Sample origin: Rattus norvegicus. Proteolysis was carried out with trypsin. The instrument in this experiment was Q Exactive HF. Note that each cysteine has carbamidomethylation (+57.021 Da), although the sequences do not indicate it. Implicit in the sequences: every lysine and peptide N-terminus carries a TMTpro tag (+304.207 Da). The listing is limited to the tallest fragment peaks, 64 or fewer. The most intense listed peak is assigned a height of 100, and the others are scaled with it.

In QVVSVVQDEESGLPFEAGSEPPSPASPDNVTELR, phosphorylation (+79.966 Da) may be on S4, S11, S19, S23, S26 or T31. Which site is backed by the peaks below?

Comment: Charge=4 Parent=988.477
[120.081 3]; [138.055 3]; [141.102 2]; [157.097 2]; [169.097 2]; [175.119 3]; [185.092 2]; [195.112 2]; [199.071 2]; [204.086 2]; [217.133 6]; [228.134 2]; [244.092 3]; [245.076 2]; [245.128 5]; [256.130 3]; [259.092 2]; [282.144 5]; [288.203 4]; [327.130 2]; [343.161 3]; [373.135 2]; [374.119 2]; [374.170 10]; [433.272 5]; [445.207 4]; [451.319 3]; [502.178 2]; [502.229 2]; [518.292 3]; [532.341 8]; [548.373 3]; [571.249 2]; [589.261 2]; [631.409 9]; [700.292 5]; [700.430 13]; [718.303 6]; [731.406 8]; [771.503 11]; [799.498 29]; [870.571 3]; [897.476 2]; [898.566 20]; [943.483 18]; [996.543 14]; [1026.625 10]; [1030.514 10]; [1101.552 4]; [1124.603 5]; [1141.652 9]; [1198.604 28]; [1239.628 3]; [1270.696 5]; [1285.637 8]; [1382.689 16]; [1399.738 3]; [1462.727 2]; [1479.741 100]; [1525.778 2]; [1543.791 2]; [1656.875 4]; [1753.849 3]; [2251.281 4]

The modification is located at S4, i.e. QVVS[Phospho]VVQDEESGLPFEAGSEPPSPASPDNVTELR. The ions b6+ at 996.543, b7+ at 1124.603 and b8+ at 1239.628 fit S4 and not S11. It is S4, and not S19, that fits b6+ at 996.543, b7+ at 1124.603 and b8+ at 1239.628. Putting the modification on S4 matches b6+ at 996.543, y13+ at 1382.689 and y14+ at 1479.741; putting it on S23 does not.

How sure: confident
Matched peaks:
ion	m/z
imm(F)	120.081
internal PA-CO	141.102
internal PS-CO	157.097
internal PA	169.097
y1+	175.119
internal PS	185.092
internal PP	195.112
internal PF-CO	217.133
internal VQ	228.134
internal QD	244.092
internal DE	245.076
internal PF	245.128
internal SPA	256.130
internal EE	259.092
internal PPS	282.144
y2+	288.203
internal PDN	327.130
internal VQD	343.161
internal QDE	373.135
internal DEE	374.119
internal PFE	374.170
b1+	433.272
internal PFEA	445.207
internal QDEE	502.178
internal PFEAG	502.229
y4+	518.292
b2+	532.341
internal PFEAGS	589.261
b3+	631.409
b4-H3PO4+	700.430
y6+	731.406
b5-H3PO4+	799.498
b5+	897.476
b6-H3PO4+	898.566
y8+	943.483
b6+	996.543
b7-H3PO4+	1026.625
y9+	1030.514
y10+	1101.552
b7+	1124.603
b8-H3PO4+	1141.652
y11+	1198.604
b8+	1239.628
b9-H3PO4+	1270.696
y12+	1285.637
y13+	1382.689
b10-H3PO4+	1399.738
y14-NH3+	1462.727
y14+	1479.741
b12-H3PO4+	1543.791
b13-H3PO4+	1656.875